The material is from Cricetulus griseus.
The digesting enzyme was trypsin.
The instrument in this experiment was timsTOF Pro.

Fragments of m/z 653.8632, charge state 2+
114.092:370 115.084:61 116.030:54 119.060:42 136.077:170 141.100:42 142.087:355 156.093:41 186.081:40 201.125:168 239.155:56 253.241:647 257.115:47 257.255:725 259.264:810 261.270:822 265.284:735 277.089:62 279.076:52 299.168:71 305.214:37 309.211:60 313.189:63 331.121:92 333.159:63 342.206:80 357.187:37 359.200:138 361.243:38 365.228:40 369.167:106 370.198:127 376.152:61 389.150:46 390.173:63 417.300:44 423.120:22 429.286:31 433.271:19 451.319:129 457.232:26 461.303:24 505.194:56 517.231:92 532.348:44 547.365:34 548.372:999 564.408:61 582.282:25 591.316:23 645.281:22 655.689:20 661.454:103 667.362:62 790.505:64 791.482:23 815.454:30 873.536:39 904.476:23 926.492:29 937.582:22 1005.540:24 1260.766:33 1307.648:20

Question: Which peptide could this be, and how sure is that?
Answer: [+42.0106]-VDIM[+15.9949]ELPK[+304.2071], 99%

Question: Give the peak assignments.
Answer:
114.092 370 a1
115.084 61 unassigned
116.030 54 unassigned
119.060 42 unassigned
136.077 170 unassigned
141.100 42 unassigned
142.087 355 b1
156.093 41 unassigned
186.081 40 unassigned
201.125 168 unassigned
239.155 56 unassigned
253.241 647 unassigned
257.115 47 b2
257.255 725 unassigned
259.264 810 unassigned
261.270 822 unassigned
265.284 735 unassigned
277.089 62 unassigned
279.076 52 unassigned
299.168 71 unassigned
305.214 37 tag ion
309.211 60 unassigned
313.189 63 unassigned
331.121 92 unassigned
333.159 63 unassigned
342.206 80 a3
357.187 37 unassigned
359.200 138 unassigned
361.243 38 unassigned
365.228 40 unassigned
369.167 106 unassigned
370.198 127 b3
376.152 61 internal DIM[+15.9949]
389.150 46 unassigned
390.173 63 unassigned
417.300 44 unassigned
423.120 22 unassigned
429.286 31 unassigned
433.271 19 unassigned
451.319 129 y1
457.232 26 unassigned
461.303 24 unassigned
505.194 56 internal DIM[+15.9949]E
517.231 92 b4
532.348 44 unassigned
547.365 34 unassigned
548.372 999 y2
564.408 61 unassigned
582.282 25 unassigned
591.316 23 unassigned
645.281 22 unassigned
655.689 20 unassigned
661.454 103 y3
667.362 62 unassigned
790.505 64 y4
791.482 23 unassigned
815.454 30 unassigned
873.536 39 y5-CH4SO
904.476 23 unassigned
926.492 29 unassigned
937.582 22 unassigned
1005.540 24 unassigned
1260.766 33 unassigned
1307.648 20 unassigned

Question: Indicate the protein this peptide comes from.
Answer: Replication protein A 14 kDa subunit (Rpa3, G3HJH9), residues 2 to 9.

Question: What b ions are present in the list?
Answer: b1, b2, b3 and b4.

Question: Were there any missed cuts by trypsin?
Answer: Missed cleavages: none.